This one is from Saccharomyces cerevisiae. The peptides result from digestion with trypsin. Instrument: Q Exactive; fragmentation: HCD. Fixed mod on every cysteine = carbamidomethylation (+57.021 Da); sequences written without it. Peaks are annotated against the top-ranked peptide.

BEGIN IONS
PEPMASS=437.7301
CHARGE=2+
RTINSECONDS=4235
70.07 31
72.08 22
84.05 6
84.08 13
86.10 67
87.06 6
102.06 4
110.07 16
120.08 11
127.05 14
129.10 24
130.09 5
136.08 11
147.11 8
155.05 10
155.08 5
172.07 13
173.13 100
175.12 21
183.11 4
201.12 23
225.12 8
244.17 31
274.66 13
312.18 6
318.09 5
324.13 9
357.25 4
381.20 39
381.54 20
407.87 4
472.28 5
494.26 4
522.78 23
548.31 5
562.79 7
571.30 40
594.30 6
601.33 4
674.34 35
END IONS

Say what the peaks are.
immonium P	70.07
immonium K-17	84.08
immonium L/I	86.10
y1-18	129.10
y1-17	130.09
y1	147.11
a2	173.13
b2-18	183.11
b2	201.12
y2	244.17
int SDD	318.09
y3	357.25
y4	472.28
y6	674.34

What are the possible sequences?
SLSDDLPK
Est. probability: 99%
Other candidates: -

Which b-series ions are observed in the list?
b2.